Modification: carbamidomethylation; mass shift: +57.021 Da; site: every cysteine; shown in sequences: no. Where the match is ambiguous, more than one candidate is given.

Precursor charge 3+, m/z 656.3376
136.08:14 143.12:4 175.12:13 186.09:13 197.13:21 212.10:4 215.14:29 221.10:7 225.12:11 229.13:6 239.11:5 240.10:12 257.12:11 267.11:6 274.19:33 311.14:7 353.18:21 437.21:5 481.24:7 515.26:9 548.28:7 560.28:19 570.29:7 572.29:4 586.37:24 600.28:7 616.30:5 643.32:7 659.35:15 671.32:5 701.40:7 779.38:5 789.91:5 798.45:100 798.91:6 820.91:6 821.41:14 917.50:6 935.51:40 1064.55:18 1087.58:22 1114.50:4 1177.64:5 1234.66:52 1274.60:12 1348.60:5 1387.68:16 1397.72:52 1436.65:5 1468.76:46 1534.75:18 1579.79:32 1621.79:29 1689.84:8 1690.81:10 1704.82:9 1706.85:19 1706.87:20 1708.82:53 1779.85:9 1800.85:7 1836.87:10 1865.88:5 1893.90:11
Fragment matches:
175.12  y1 +R
586.37  y6
701.40  y7 +D
798.45  y8 +P
935.51  y9 +H
1064.55  y10 +E
1177.64  y11 +I
1234.66  y12 +G
1397.72  y13 +Y
1468.76  y14 +A
798.91  y15(2+) +Q
570.29  b5
917.50  y9-H2O
1579.79  y15-NH3
789.91  y15-H2O(2+)
1706.87  y16-H2O
225.12  b2-H2O
353.18  b3-H2O
481.24  b4-H2O
215.14  a2
229.13  int QQ-CO
239.11  int EH-CO
257.12  int QQ
267.11  int EH
437.21  int GIEH
136.08  imm. Y
Hits:
  EIQQAYGIEHPDAGVALR - firm, 99%
PTMs: none
Elemental formula: C86H135N25O28
Monoisotopic mass: 1965.9908 Da
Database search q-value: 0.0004
Order not fixed by the main ion series: E1-Q3, A13-L17

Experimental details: Species: Enterobacter cloacae. Experimental condition: strain: ATCC 23355; material: cell lysate; extract: streptavidin enrichment of click-labelled proteins. Digestion enzyme: trypsin. Acquisition instrument: Q Exactive Plus. Fragment peaks have been charge-reduced to 1+ wherever their charge could be determined.